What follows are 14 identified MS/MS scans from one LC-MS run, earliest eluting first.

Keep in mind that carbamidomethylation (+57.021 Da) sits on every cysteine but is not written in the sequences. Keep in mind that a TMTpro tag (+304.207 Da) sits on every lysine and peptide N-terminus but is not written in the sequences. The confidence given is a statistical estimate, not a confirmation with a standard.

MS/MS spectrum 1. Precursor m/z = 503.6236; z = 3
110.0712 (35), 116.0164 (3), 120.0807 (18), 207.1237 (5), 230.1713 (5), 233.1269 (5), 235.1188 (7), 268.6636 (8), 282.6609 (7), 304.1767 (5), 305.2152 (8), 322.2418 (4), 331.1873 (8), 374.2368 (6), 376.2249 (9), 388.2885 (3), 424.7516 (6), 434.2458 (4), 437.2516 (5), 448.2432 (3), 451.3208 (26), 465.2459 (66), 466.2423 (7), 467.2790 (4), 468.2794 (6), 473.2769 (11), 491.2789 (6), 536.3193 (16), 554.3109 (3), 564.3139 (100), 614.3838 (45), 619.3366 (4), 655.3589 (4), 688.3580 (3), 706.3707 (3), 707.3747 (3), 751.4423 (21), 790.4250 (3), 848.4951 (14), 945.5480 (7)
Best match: CVPPHYK
How sure: 99%
Bonds covered: 6 of 6; Protein: Mitochondrial import inner membrane translocase subunit Tim10 (TIMM10, P62072); Measured neutral mass: 1507.849 Da
Peak identities:
110.0712 35 imm(H)
116.0164 3 none
120.0807 18 none
207.1237 5 int. PH-CO
230.1713 5 none
233.1269 5 none
235.1188 7 int. PH
268.6636 8 none
282.6609 7 none
304.1767 5 none
305.2152 8 intact tag
322.2418 4 none
331.1873 8 none
374.2368 6 none
376.2249 9 y3++
388.2885 3 none
424.7516 6 y4++
434.2458 4 none
437.2516 5 a1
448.2432 3 b5++
451.3208 26 y1
465.2459 66 b1
466.2423 7 none
467.2790 4 none
468.2794 6 none
473.2769 11 y5++
491.2789 6 none
536.3193 16 a2
554.3109 3 none
564.3139 100 b2
614.3838 45 y2
619.3366 4 none
655.3589 4 none
688.3580 3 none
706.3707 3 none
707.3747 3 none
751.4423 21 y3
790.4250 3 none
848.4951 14 y4
945.5480 7 y5

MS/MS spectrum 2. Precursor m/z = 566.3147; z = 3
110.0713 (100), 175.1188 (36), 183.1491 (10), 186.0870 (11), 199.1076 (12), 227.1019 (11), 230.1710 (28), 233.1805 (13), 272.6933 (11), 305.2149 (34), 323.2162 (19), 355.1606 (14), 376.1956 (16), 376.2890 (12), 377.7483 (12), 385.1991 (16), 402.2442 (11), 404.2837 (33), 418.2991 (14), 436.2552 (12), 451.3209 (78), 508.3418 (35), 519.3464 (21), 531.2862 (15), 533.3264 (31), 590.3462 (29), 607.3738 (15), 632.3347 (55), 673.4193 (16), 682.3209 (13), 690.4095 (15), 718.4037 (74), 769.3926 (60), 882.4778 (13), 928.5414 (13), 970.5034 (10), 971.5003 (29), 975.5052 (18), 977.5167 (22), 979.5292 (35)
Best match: VEGQPLHTELNR
How sure: 99%
Bonds covered: 10 of 11; Protein: ALX homeobox protein 1 (ALX1, Q15699); Measured neutral mass: 1695.922 Da
Peak identities:
110.0713 100 imm(H)
175.1188 36 y1
183.1491 10 none
186.0870 11 int. GQ
199.1076 12 none
227.1019 11 none
230.1710 28 none
233.1805 13 none
272.6933 11 none
305.2149 34 intact tag
323.2162 19 none
355.1606 14 none
376.1956 16 y6-H2O++
376.2890 12 a1
377.7483 12 none
385.1991 16 y6++
402.2442 11 y3
404.2837 33 b1
418.2991 14 none
436.2552 12 none
451.3209 78 none
508.3418 35 none
519.3464 21 none
531.2862 15 y4
533.3264 31 b2
590.3462 29 b3
607.3738 15 none
632.3347 55 y5
673.4193 16 none
682.3209 13 none
690.4095 15 a4
718.4037 74 b4
769.3926 60 y6
882.4778 13 y7
928.5414 13 b6
970.5034 10 none
971.5003 29 none
975.5052 18 none
977.5167 22 none
979.5292 35 y8

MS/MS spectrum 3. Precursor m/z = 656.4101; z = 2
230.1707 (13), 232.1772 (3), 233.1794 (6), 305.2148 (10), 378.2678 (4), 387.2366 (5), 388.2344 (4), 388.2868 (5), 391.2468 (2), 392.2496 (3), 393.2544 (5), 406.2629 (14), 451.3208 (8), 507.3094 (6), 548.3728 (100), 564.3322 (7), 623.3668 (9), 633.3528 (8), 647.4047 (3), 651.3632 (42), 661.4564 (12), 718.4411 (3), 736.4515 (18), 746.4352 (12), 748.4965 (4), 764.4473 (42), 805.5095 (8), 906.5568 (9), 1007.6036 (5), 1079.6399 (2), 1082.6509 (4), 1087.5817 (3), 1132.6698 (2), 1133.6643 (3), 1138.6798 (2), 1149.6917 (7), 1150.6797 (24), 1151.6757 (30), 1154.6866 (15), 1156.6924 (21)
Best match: TTGSLPK
How sure: 99%
Bonds covered: 6 of 6; Protein: Deoxynucleotidyltransferase terminal-interacting protein 2 (DNTTIP2, Q5QJE6); Measured neutral mass: 1310.806 Da
Peak identities:
230.1707 13 none
232.1772 3 none
233.1794 6 none
305.2148 10 intact tag
378.2678 4 a1
387.2366 5 none
388.2344 4 none
388.2868 5 none
391.2468 2 none
392.2496 3 none
393.2544 5 none
406.2629 14 b1
451.3208 8 y1
507.3094 6 b2
548.3728 100 y2
564.3322 7 b3
623.3668 9 a4
633.3528 8 b4-H2O
647.4047 3 prec-H2O++
651.3632 42 b4
661.4564 12 y3
718.4411 3 none
736.4515 18 a5
746.4352 12 b5-H2O
748.4965 4 none
764.4473 42 b5
805.5095 8 y5
906.5568 9 y6
1007.6036 5 none
1079.6399 2 none
1082.6509 4 none
1087.5817 3 none
1132.6698 2 none
1133.6643 3 none
1138.6798 2 none
1149.6917 7 none
1150.6797 24 none
1151.6757 30 none
1154.6866 15 none
1156.6924 21 none

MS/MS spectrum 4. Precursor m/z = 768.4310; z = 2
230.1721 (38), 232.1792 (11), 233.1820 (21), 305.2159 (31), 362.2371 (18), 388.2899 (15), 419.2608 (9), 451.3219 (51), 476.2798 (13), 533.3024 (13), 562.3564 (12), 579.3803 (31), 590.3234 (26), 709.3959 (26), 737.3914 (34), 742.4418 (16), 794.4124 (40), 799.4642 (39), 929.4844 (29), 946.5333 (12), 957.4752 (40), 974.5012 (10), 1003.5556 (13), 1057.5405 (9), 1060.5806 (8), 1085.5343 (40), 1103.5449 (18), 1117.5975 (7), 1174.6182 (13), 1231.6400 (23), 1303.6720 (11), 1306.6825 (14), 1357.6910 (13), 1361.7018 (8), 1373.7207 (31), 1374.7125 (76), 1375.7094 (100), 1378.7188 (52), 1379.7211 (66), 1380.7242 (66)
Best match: GGGGGFGYQK
How sure: 99%
Bonds covered: 9 of 9; Protein: ATP-dependent RNA helicase DDX18 (DDX18, Q9NVP1); Measured neutral mass: 1534.847 Da
Peak identities:
230.1721 38 none
232.1792 11 none
233.1820 21 none
305.2159 31 intact tag
362.2371 18 b1
388.2899 15 none
419.2608 9 b2
451.3219 51 y1
476.2798 13 b3
533.3024 13 b4
562.3564 12 y2-NH3
579.3803 31 y2
590.3234 26 b5
709.3959 26 a6
737.3914 34 b6
742.4418 16 y3
794.4124 40 b7
799.4642 39 y4
929.4844 29 a8
946.5333 12 y5
957.4752 40 b8
974.5012 10 none
1003.5556 13 y6
1057.5405 9 a9
1060.5806 8 y7
1085.5343 40 b9
1103.5449 18 none
1117.5975 7 y8
1174.6182 13 y9
1231.6400 23 none
1303.6720 11 none
1306.6825 14 none
1357.6910 13 none
1361.7018 8 none
1373.7207 31 none
1374.7125 76 none
1375.7094 100 none
1378.7188 52 none
1379.7211 66 none
1380.7242 66 none

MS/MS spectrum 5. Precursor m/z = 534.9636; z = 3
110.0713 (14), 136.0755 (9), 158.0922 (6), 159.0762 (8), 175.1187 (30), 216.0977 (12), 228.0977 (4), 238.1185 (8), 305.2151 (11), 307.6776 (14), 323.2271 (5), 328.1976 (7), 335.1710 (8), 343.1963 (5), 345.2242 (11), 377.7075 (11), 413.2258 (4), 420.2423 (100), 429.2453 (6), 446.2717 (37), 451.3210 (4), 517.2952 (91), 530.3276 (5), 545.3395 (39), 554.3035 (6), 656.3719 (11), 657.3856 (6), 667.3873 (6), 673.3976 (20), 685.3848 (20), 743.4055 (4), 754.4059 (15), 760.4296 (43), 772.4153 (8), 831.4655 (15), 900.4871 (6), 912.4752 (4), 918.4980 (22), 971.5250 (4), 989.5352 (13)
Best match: DPPASASQVTGIR
How sure: 99%
Bonds covered: 11 of 12; Protein: Isoform 2 of DNA (cytosine-5)-methyltransferase 1 (DNMT1, P26358-2); Measured neutral mass: 1601.869 Da
Peak identities:
110.0713 14 none
136.0755 9 none
158.0922 6 y1-NH3
159.0762 8 int. AS
175.1187 30 y1
216.0977 12 int. SQ
228.0977 4 none
238.1185 8 none
305.2151 11 intact tag
307.6776 14 none
323.2271 5 none
328.1976 7 y3-NH3
335.1710 8 none
343.1963 5 none
345.2242 11 y3
377.7075 11 none
413.2258 4 none
420.2423 100 b1
429.2453 6 y4-NH3
446.2717 37 y4
451.3210 4 none
517.2952 91 b2
530.3276 5 none
545.3395 39 y5
554.3035 6 none
656.3719 11 y6-NH3
657.3856 6 a4
667.3873 6 none
673.3976 20 y6
685.3848 20 b4
743.4055 4 y7-NH3
754.4059 15 b5-H2O
760.4296 43 y7
772.4153 8 b5
831.4655 15 y8
900.4871 6 y9-H2O
912.4752 4 b7-H2O
918.4980 22 y9
971.5250 4 y10-H2O
989.5352 13 y10

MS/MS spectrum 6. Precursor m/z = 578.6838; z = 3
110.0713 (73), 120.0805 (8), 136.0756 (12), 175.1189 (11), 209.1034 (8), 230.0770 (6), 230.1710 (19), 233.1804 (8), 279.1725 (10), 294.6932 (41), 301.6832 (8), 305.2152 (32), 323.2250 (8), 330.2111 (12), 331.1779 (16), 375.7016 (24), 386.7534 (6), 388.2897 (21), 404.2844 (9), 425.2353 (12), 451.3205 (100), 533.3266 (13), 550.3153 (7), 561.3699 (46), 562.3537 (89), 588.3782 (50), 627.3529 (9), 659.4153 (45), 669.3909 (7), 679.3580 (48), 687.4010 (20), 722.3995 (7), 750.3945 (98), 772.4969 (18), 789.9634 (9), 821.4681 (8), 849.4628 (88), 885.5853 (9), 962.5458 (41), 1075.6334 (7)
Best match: SGTEAVLIAHK
How sure: 99%
Bonds covered: 8 of 10; Protein: Kinetochore-associated protein 1 (KNTC1, P50748); Measured neutral mass: 1733.030 Da
Peak identities:
110.0713 73 imm(H)
120.0805 8 none
136.0756 12 none
175.1189 11 none
209.1034 8 int. AH
230.0770 6 none
230.1710 19 none
233.1804 8 none
279.1725 10 none
294.6932 41 y2++
301.6832 8 none
305.2152 32 intact tag
323.2250 8 none
330.2111 12 y3++
331.1779 16 none
375.7016 24 none
386.7534 6 y4++
388.2897 21 none
404.2844 9 none
425.2353 12 none
451.3205 100 y1
533.3266 13 none
550.3153 7 b3
561.3699 46 none
562.3537 89 none
588.3782 50 y2
627.3529 9 none
659.4153 45 y3
669.3909 7 none
679.3580 48 b4
687.4010 20 none
722.3995 7 a5
750.3945 98 b5
772.4969 18 y4
789.9634 9 none
821.4681 8 a6
849.4628 88 b6
885.5853 9 y5
962.5458 41 b7
1075.6334 7 b8

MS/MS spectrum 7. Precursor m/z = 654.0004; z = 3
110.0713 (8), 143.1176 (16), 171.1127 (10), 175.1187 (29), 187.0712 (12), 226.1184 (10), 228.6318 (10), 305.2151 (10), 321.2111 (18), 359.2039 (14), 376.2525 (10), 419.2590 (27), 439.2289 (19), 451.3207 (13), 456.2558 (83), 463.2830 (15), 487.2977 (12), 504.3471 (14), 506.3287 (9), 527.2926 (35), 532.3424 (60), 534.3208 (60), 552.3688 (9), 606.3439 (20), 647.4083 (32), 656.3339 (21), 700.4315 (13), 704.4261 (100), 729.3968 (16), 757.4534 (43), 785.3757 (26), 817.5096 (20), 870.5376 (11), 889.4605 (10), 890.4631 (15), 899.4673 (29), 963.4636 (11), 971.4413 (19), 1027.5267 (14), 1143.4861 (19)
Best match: ASALGLGDGEEEAPPSR
How sure: 99%
Bonds covered: 13 of 16; Protein: Zinc finger protein 687 (ZNF687, Q8N1G0); Measured neutral mass: 1958.979 Da
Peak identities:
110.0713 8 none
143.1176 16 int. LG-CO
171.1127 10 int. LG
175.1187 29 y1
187.0712 12 int. GE
226.1184 10 none
228.6318 10 y4++
305.2151 10 intact tag
321.2111 18 none
359.2039 14 y3
376.2525 10 b1
419.2590 27 none
439.2289 19 y4-NH3
451.3207 13 none
456.2558 83 y4
463.2830 15 b2
487.2977 12 none
504.3471 14 none
506.3287 9 a3
527.2926 35 y5
532.3424 60 none
534.3208 60 b3
552.3688 9 none
606.3439 20 none
647.4083 32 b4
656.3339 21 y6
700.4315 13 none
704.4261 100 b5
729.3968 16 none
757.4534 43 none
785.3757 26 y7
817.5096 20 b6
870.5376 11 none
889.4605 10 none
890.4631 15 none
899.4673 29 none
963.4636 11 none
971.4413 19 y9
1027.5267 14 none
1143.4861 19 y11

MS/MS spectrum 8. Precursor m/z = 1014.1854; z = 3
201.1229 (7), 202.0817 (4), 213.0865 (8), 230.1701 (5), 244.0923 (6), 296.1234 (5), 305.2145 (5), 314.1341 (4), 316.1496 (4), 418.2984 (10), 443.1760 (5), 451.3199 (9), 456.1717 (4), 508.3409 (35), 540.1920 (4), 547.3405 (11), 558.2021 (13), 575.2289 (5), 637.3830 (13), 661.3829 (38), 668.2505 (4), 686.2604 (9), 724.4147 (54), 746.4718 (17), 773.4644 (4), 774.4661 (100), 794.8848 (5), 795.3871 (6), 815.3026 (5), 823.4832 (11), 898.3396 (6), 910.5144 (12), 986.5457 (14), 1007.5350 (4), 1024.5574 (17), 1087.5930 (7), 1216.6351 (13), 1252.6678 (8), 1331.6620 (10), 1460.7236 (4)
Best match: LENLPDTEDQETVDINSVSEGK
How sure: 99%
Bonds covered: 16 of 21; Protein: STE20-like serine/threonine-protein kinase (SLK, Q9H2G2); Measured neutral mass: 3039.534 Da
Peak identities:
201.1229 7 int. TV
202.0817 4 int. NS
213.0865 8 int. PD
230.1701 5 none
244.0923 6 int. EN
296.1234 5 int. PDT-H2O
305.2145 5 intact tag
314.1341 4 int. PDT
316.1496 4 int. TVD
418.2984 10 b1
443.1760 5 int. PDTE
451.3199 9 y1
456.1717 4 none
508.3409 35 y2
540.1920 4 none
547.3405 11 b2
558.2021 13 int. PDTED
575.2289 5 none
637.3830 13 y3
661.3829 38 b3
668.2505 4 none
686.2604 9 int. PDTEDQ
724.4147 54 y4
746.4718 17 a4
773.4644 4 none
774.4661 100 b4
794.8848 5 none
795.3871 6 none
815.3026 5 none
823.4832 11 y5
898.3396 6 none
910.5144 12 y6
986.5457 14 b6
1007.5350 4 y7-NH3
1024.5574 17 y7
1087.5930 7 b7
1216.6351 13 b8
1252.6678 8 y9
1331.6620 10 b9
1460.7236 4 none

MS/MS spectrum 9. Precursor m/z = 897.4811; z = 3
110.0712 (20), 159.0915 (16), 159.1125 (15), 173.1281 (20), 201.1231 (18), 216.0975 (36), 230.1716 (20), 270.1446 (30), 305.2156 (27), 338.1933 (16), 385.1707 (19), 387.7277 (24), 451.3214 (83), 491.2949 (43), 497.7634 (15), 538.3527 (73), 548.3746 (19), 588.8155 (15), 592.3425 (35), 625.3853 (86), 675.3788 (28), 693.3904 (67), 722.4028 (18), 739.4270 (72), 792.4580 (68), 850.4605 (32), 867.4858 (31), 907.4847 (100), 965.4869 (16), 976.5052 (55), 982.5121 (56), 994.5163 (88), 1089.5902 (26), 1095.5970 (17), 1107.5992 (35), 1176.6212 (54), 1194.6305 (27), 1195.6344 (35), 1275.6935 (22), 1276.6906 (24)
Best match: WTTVDSISVNTSLDQNSSK
How sure: 90%
Bonds covered: 15 of 18; Protein: Trinucleotide repeat-containing gene 6A protein (TNRC6A, Q8NDV7); Measured neutral mass: 2689.421 Da
Peak identities:
110.0712 20 none
159.0915 16 imm(W)
159.1125 15 none
173.1281 20 int. TV-CO
201.1231 18 int. TV
216.0975 36 int. NT
230.1716 20 none
270.1446 30 none
305.2156 27 intact tag
338.1933 16 none
385.1707 19 none
387.7277 24 none
451.3214 83 y1
491.2949 43 b1
497.7634 15 none
538.3527 73 y2
548.3746 19 none
588.8155 15 none
592.3425 35 b2
625.3853 86 y3
675.3788 28 b3-H2O
693.3904 67 b3
722.4028 18 y4-NH3
739.4270 72 y4
792.4580 68 b4
850.4605 32 y5-NH3
867.4858 31 y5
907.4847 100 b5
965.4869 16 y6-NH3
976.5052 55 b6-H2O
982.5121 56 y6
994.5163 88 b6
1089.5902 26 b7-H2O
1095.5970 17 y7
1107.5992 35 b7
1176.6212 54 b8-H2O
1194.6305 27 b8
1195.6344 35 b8 iso1
1275.6935 22 b9-H2O
1276.6906 24 b9-H2O iso1

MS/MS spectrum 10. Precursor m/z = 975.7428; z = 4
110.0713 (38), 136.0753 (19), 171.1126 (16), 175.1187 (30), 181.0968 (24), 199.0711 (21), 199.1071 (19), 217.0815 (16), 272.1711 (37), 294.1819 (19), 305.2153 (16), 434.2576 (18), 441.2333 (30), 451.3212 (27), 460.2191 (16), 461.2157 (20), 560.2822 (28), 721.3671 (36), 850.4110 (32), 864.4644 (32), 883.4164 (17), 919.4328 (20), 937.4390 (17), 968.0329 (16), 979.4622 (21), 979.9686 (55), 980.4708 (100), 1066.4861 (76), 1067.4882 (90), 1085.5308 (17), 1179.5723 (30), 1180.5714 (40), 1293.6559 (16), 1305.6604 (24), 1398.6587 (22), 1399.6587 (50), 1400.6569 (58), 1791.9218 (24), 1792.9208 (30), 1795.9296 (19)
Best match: ETGEESEIIPTLEPLPPHEVPGHQSVFMNEPR
How sure: 90%
Bonds covered: 10 of 31; Protein: Cleavage and polyadenylation specificity factor subunit 2 (CPSF2, Q9P2I0); Measured neutral mass: 3898.942 Da
Peak identities:
110.0713 38 imm(H)
136.0753 19 none
171.1126 16 none
175.1187 30 y1
181.0968 24 none
199.0711 21 none
199.1071 19 none
217.0815 16 none
272.1711 37 y2
294.1819 19 none
305.2153 16 intact tag
434.2576 18 b1
441.2333 30 int. PTLE
451.3212 27 none
460.2191 16 none
461.2157 20 int. PPHE
560.2822 28 int. PPHEV
721.3671 36 b4
850.4110 32 b5
864.4644 32 none
883.4164 17 none
919.4328 20 b6-H2O
937.4390 17 b6
968.0329 16 none
979.4622 21 y8
979.9686 55 none
980.4708 100 none
1066.4861 76 b7
1067.4882 90 b7 iso1
1085.5308 17 none
1179.5723 30 b8
1180.5714 40 b8 iso1
1293.6559 16 none
1305.6604 24 none
1398.6587 22 y12
1399.6587 50 none
1400.6569 58 none
1791.9218 24 none
1792.9208 30 none
1795.9296 19 none

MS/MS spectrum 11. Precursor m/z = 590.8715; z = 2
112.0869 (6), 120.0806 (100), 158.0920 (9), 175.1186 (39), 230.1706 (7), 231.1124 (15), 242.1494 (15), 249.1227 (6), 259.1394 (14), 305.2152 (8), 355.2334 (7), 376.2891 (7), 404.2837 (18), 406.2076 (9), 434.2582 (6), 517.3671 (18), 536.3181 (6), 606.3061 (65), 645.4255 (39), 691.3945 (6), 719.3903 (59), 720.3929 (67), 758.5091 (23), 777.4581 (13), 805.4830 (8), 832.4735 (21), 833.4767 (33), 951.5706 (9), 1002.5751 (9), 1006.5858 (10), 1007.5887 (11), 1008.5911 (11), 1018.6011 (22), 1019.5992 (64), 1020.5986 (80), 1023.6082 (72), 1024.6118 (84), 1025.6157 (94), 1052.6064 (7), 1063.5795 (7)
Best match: VLQLFTR
How sure: 99%
Bonds covered: 5 of 6; Protein: Condensin complex subunit 1 (NCAPD2, Q15021); Measured neutral mass: 1179.728 Da
Peak identities:
112.0869 6 imm(R-NH3)
120.0806 100 imm(F)
158.0920 9 y1-NH3
175.1186 39 y1
230.1706 7 none
231.1124 15 none
242.1494 15 none
249.1227 6 none
259.1394 14 y2-NH3
305.2152 8 intact tag
355.2334 7 int. LQL
376.2891 7 a1
404.2837 18 b1
406.2076 9 y3-NH3
434.2582 6 none
517.3671 18 b2
536.3181 6 y4
606.3061 65 none
645.4255 39 b3
691.3945 6 none
719.3903 59 none
720.3929 67 none
758.5091 23 b4
777.4581 13 y6
805.4830 8 none
832.4735 21 none
833.4767 33 none
951.5706 9 none
1002.5751 9 none
1006.5858 10 none
1007.5887 11 none
1008.5911 11 none
1018.6011 22 none
1019.5992 64 none
1020.5986 80 none
1023.6082 72 none
1024.6118 84 none
1025.6157 94 none
1052.6064 7 none
1063.5795 7 none

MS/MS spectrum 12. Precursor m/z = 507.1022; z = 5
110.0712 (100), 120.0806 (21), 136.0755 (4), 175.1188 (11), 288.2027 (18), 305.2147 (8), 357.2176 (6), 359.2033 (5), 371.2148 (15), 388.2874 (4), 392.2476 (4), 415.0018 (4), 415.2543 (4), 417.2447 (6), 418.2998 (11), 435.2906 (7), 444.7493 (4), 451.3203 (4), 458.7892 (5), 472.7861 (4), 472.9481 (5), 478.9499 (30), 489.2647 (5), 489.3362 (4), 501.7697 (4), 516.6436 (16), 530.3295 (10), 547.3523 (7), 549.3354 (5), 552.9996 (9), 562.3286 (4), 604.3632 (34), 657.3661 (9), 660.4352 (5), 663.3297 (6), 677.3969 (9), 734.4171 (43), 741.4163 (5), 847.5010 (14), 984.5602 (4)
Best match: LADHFGGKLHLGFIEIR
How sure: 99%
Bonds covered: 15 of 16; Protein: Putative RNA-binding protein Luc7-like 2 (LUC7L2, Q9Y383); Measured neutral mass: 2530.475 Da
Peak identities:
110.0712 100 imm(H)
120.0806 21 imm(F)
136.0755 4 none
175.1188 11 y1
288.2027 18 y2
305.2147 8 intact tag
357.2176 6 none
359.2033 5 y6-NH3++
371.2148 15 b4++
388.2874 4 none
392.2476 4 none
415.0018 4 none
415.2543 4 y7-H2O++
417.2447 6 y3
418.2998 11 b1
435.2906 7 none
444.7493 4 b5++
451.3203 4 none
458.7892 5 none
472.7861 4 none
472.9481 5 none
478.9499 30 b8+++
489.2647 5 none
489.3362 4 b2
501.7697 4 b7++
516.6436 16 b9+++
530.3295 10 y4
547.3523 7 int. GGK
549.3354 5 none
552.9996 9 none
562.3286 4 b10+++
604.3632 34 b3
657.3661 9 none
660.4352 5 int. GGKL
663.3297 6 none
677.3969 9 y5
734.4171 43 y6
741.4163 5 b4
847.5010 14 y7
984.5602 4 y8

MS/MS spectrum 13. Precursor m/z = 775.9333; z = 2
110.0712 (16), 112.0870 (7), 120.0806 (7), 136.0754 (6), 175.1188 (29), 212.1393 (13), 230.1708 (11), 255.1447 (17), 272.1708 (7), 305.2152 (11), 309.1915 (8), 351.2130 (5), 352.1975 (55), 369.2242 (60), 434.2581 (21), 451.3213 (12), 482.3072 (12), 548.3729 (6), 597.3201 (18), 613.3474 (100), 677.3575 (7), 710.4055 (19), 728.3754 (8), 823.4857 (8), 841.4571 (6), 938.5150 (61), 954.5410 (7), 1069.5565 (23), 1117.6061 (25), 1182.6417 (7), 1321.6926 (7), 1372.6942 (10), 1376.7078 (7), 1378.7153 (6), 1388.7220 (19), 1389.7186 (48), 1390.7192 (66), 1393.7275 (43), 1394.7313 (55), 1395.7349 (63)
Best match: EYLLDMIPPR
How sure: 99%
Bonds covered: 9 of 9; Measured neutral mass: 1549.852 Da
Peak identities:
110.0712 16 none
112.0870 7 imm(R-NH3)
120.0806 7 none
136.0754 6 imm(Y)
175.1188 29 y1
212.1393 13 none
230.1708 11 none
255.1447 17 y2-NH3
272.1708 7 y2
305.2152 11 intact tag
309.1915 8 none
351.2130 5 y3-H2O
352.1975 55 y3-NH3
369.2242 60 y3
434.2581 21 b1
451.3213 12 none
482.3072 12 y4
548.3729 6 none
597.3201 18 b2
613.3474 100 y5
677.3575 7 none
710.4055 19 b3
728.3754 8 y6
823.4857 8 b4
841.4571 6 y7
938.5150 61 b5
954.5410 7 y8
1069.5565 23 b6
1117.6061 25 y9
1182.6417 7 b7
1321.6926 7 none
1372.6942 10 none
1376.7078 7 none
1378.7153 6 none
1388.7220 19 none
1389.7186 48 none
1390.7192 66 none
1393.7275 43 none
1394.7313 55 none
1395.7349 63 none

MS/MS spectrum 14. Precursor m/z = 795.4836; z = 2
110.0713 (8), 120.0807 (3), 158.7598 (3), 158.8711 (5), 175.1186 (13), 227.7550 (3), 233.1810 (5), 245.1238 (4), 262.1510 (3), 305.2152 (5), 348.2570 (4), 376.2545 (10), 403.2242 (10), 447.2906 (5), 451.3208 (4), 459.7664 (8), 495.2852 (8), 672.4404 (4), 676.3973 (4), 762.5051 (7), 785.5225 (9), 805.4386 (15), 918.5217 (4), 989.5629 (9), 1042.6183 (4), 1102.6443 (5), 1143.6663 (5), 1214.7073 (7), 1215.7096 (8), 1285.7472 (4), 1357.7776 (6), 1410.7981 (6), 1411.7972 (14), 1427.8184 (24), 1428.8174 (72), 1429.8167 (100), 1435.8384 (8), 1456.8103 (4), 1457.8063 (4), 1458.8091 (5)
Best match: AATQELALLISR
How sure: 99%
Bonds covered: 11 of 11; Protein: Envoplakin (EVPL, Q92817); Measured neutral mass: 1588.953 Da
Peak identities:
110.0713 8 none
120.0807 3 none
158.7598 3 none
158.8711 5 none
175.1186 13 y1
227.7550 3 none
233.1810 5 none
245.1238 4 y2-NH3
262.1510 3 y2
305.2152 5 intact tag
348.2570 4 a1
376.2545 10 b1
403.2242 10 none
447.2906 5 b2
451.3208 4 none
459.7664 8 none
495.2852 8 none
672.4404 4 y6
676.3973 4 b4
762.5051 7 none
785.5225 9 y7
805.4386 15 b5
918.5217 4 b6
989.5629 9 b7
1042.6183 4 y9
1102.6443 5 b8
1143.6663 5 y10
1214.7073 7 y11
1215.7096 8 b9
1285.7472 4 none
1357.7776 6 none
1410.7981 6 none
1411.7972 14 none
1427.8184 24 none
1428.8174 72 none
1429.8167 100 none
1435.8384 8 none
1456.8103 4 none
1457.8063 4 none
1458.8091 5 none

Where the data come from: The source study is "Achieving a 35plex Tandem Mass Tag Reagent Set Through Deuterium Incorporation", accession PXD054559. Sampled organism(s): Homo sapiens. Conditions of this sample: material: cells. Proteins were proteolysed with trypsin. Fragmentation was done with HCD.